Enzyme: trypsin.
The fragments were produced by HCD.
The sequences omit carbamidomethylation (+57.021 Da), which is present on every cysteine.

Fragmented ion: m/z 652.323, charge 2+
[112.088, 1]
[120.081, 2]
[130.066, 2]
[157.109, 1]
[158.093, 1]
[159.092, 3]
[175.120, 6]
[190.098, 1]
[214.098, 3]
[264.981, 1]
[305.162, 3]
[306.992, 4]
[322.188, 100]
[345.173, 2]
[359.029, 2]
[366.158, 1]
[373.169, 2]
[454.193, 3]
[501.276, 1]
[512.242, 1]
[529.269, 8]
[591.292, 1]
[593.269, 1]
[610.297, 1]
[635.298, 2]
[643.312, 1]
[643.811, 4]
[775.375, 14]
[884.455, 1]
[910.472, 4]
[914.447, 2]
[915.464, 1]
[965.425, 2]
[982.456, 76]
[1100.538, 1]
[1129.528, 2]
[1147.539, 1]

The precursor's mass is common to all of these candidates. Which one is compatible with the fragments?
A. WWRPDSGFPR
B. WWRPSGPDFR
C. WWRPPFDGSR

Choice B, WWRPSGPDFR.

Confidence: 99%
Fragment matches:
| m/z | ion |
|---|---|
| 112.09 | imm. R-NH3 |
| 120.08 | imm. F |
| 157.11 | y1-H2O |
| 158.09 | y1-NH3 |
| 159.09 | imm. W |
| 175.12 | y1 |
| 305.16 | y2-NH3 |
| 322.19 | y2 |
| 345.17 | a2 |
| 373.17 | b2 |
| 454.19 | internal-PSGPD |
| 501.28 | a3 |
| 512.24 | b3-NH3 |
| 529.27 | b3 |
| 591.29 | y5 |
| 643.31 | prec-H2O++ |
| 643.81 | prec-NH3++ |
| 775.38 | y7 |
| 914.45 | y8-NH3 |
| 965.43 | b8-NH3 |
| 982.46 | b8 |
| 1100.54 | y9-NH3 |
| 1129.53 | b9 |